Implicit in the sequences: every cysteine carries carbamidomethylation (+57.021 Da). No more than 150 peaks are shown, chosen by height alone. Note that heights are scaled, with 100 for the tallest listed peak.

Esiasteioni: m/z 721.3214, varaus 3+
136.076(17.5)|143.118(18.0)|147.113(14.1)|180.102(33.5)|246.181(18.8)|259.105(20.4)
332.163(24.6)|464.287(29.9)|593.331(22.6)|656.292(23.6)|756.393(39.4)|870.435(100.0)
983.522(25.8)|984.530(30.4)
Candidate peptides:
1. LM(ox)AGQEDSNGCINYEAFVK, probable, 90%
Molecular formula: C91H140N24O33S2
Calculated monoisotopic mass: 2160.9456 Da
Precursor mass error: -1.5 ppm
Matched intensity: 82%
Cleavages seen: 8 of 18
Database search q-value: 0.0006
Precursor neutral mass: 2160.942 Da
Ion assignments: y7 870.435; y6 756.393; y8 13C 984.530; y4 464.287; y8 983.522; b3 332.163; y5 593.331; int(SNG) 259.105; y2 246.181; Imm-Y 136.076; y1 147.113

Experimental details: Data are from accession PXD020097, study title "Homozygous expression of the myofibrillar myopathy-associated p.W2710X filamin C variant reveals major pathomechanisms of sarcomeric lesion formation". Species of origin: Mus musculus. Sample details: material: soleus muscle fiber sarcoplasm, laser-microdissected; extract: tryptic digest. enzyme=trypsin. Measurements were performed with Q Exactive as the instrument.